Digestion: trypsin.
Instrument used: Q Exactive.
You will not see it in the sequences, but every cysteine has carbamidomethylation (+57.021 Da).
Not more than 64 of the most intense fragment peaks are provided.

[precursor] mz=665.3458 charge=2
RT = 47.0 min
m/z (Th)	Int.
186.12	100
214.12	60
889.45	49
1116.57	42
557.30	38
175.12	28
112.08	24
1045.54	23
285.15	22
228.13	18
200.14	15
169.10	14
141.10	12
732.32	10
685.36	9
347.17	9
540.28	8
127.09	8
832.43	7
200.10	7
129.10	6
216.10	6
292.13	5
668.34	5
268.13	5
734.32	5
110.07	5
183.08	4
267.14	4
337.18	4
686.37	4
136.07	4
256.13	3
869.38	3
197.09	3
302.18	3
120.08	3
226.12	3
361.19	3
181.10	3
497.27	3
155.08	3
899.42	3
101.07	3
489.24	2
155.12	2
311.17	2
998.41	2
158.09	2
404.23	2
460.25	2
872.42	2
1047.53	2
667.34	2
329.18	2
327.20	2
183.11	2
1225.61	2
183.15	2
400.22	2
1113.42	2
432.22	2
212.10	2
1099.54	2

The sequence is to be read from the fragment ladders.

The neutral mass calculated from the precursor m/z 665.3458 and charge 2+ is 1328.677 Da.

Start at 19.018 (water plus a proton) and follow the y series from the C-terminus:
y1 175.12: +156.10 = R
y3 347.17: +172.05 = tentatively D + G, order unknown
y4 460.25: +113.08 = L/I
y5 557.30: +97.05 = P
y6 685.36: +128.06 = Q
y7 832.43: +147.07 = F
y8 889.45: +57.02 = G
y ion 1045.54: +156.09 = tentatively R, or G + V, order unknown
y ion 1116.57: +71.03 = A
Whole peptide (MH+) minus the last y ion: 213.11 = tentatively G + R, or N + V, order unknown

b series, N-terminal residue first, counted from a proton (1.007):
b2 214.12: +213.11 = tentatively G + R, or N + V, order unknown
b3 285.15: +71.03 = A

Partial sequence: (213.11 Da)A(156.09 Da)GFQPL(172.05 Da)R. L = Leu or Ile.

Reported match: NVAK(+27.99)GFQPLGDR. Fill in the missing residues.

213.11 Da is NV, whose residues add up to 213.111.
156.09 Da is K(+27.99), whose residues add up to 156.090.
172.05 Da is GD, whose residues add up to 172.048.
Calculated mass 1328.684 Da; observed 1328.677 Da.

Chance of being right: 90%
Ion assignments:
101.07 imm Q
120.08 imm F
158.09 y(1)-NH3
175.12 y(1)
186.12 a(2)
197.09 b(2)-NH3
200.14 int. AK(+27.99)-CO
214.12 b(2)
226.12 int. QP
228.13 int. AK(+27.99)
267.14 b(3)-H2O
268.13 b(3)-NH3
285.15 b(3)
327.20 int. VAK(+27.99)
347.17 y(3)
361.19 int. K(+27.99)GF
432.22 int. AK(+27.99)GF
460.25 y(4)
489.24 int. K(+27.99)GFQ
540.28 y(5)-NH3
557.30 y(5)
667.34 y(6)-H2O
668.34 y(6)-NH3
685.36 y(6)
832.43 y(7)
872.42 y(8)-NH3
889.45 y(8)
1045.54 y(9)
1099.54 y(10)-NH3
1116.57 y(10)